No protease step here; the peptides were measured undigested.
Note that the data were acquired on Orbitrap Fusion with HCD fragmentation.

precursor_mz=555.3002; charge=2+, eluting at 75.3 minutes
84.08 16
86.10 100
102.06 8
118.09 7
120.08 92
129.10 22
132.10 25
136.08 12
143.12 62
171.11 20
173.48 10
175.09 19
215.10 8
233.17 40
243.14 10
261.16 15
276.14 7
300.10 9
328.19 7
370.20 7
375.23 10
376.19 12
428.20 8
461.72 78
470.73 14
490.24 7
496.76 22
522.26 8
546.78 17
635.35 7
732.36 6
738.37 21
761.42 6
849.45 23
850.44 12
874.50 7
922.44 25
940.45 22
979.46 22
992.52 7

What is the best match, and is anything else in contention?
- FLDVLM(ox)KEV - 0.99

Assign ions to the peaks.
Imm-K-NH3 = 84.08, Imm-L/I = 86.10, Imm-E = 102.06, y1 = 118.09, Imm-F = 120.08, internal DV = 215.10, a2 = 233.17, b2 = 261.16, internal M(ox)K = 276.14, internal LDV = 328.19, y3 = 375.23, b3 = 376.19, b8++ = 496.76, y4 = 522.26, y5 = 635.35, y7 = 849.45, b8 = 992.52

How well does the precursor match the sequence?
The mass error is +1.8 ppm, as the calculated m/z is 555.2992.